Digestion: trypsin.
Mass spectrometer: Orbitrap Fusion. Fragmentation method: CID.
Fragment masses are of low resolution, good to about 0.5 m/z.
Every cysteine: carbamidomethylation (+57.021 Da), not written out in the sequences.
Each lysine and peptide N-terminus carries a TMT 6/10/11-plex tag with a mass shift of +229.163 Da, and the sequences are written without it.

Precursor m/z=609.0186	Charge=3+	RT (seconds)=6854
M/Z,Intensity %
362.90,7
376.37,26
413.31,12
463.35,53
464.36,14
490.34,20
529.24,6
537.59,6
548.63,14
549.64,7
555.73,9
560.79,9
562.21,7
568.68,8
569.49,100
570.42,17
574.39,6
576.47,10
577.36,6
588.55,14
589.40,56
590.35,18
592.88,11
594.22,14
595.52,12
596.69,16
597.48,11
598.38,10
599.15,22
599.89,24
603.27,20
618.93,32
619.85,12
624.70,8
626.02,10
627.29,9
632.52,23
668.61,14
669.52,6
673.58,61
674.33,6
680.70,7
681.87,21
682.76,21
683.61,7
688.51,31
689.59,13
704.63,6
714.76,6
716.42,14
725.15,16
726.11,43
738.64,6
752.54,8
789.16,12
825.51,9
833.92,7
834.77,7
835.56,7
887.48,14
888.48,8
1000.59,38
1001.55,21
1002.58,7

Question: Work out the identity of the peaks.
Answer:
376.37,y1
413.31,y5^2
490.34,y2
569.49,b7^2
589.40,y3
590.35,y3 isotope
599.89,y8^2
603.27,p-18^3
618.93,b8^2
627.29,b3
668.61,b9^2
688.51,y4
689.59,y4 isotope
716.42,b10-18^2
825.51,y5
887.48,b5
888.48,b5 isotope
1000.59,b6
1001.55,b6 isotope

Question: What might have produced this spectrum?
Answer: SFYPYIHVVNK
Confidence: confident, 99%